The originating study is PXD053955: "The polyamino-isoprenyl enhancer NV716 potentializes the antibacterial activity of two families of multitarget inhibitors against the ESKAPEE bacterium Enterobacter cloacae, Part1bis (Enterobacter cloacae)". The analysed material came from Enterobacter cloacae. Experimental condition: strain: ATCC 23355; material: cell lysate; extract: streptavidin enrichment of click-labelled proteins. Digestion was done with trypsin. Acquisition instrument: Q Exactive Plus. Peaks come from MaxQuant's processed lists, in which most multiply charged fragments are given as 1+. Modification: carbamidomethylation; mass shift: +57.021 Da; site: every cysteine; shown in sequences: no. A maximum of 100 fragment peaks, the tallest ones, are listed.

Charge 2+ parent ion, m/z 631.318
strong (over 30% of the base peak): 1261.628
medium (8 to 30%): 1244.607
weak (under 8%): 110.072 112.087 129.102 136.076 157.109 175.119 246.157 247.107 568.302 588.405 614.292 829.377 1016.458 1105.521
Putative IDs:
* RLYPENNEAR [90%]
Mods: none; Theoretical neutral mass: 1260.6211 Da; Matched intensity: 81%; Backbone bonds with an ion: 4 of 9; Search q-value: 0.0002; Precursor neutral mass: 1260.621 Da; Stretches of unproven order: L2-Y3, P4-E8
Peak assignments: 175.119 = y1; 246.157 = y2; 829.377 = y7; 1105.521 = y9; 157.109 = y1-H2O; 1261.628 = prec; 112.087 = imm. R-NH3; 136.076 = imm. Y